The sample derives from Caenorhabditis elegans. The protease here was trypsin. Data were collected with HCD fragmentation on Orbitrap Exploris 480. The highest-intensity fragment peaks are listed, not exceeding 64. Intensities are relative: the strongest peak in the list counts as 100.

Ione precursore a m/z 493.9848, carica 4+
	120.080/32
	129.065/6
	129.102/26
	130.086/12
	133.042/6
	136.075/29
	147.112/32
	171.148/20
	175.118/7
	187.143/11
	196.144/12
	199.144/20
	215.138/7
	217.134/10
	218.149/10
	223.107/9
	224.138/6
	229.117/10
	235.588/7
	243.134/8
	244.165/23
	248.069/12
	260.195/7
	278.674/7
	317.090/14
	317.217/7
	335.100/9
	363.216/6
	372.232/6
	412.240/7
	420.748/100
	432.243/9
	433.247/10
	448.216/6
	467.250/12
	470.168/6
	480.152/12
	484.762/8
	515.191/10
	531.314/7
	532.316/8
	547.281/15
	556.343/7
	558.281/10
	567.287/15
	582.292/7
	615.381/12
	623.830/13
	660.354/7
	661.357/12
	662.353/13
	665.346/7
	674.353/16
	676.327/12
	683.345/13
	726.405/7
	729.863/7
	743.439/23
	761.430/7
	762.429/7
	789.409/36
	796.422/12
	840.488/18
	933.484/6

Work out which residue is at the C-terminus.
Lysine, written K.

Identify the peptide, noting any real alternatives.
{"C(cam)SSYQTLEAHLTSNHPK": 0.99}

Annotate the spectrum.
129.10 y1-H2O, 130.09 y1-NH3, 133.04 a1, 136.08 Imm-Y, 147.11 y1, 244.17 y2, 248.07 b2, 317.09 b3-H2O, 335.10 b3, 467.25 y8^2+, 480.15 b4-H2O, 558.28 y10-H2O^2+, 567.29 y10^2+, 582.29 y5, 623.83 y11^2+, 674.35 y12^2+, 683.35 y6, 729.86 y13-NH3^2+, 796.42 y7, 933.48 y8

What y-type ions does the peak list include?
y1, y2, y5, y6, y7, y8, y10, y11 and y12.

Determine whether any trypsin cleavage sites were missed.
It has none.

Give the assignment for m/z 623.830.
The ion observed at m/z 623.830 is y11^2+. It represents the last 11 residues (LEAHLTSNHPK), charge 2+.

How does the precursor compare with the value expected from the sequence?
From the calculated m/z, 493.9850, an error of -0.4 ppm follows.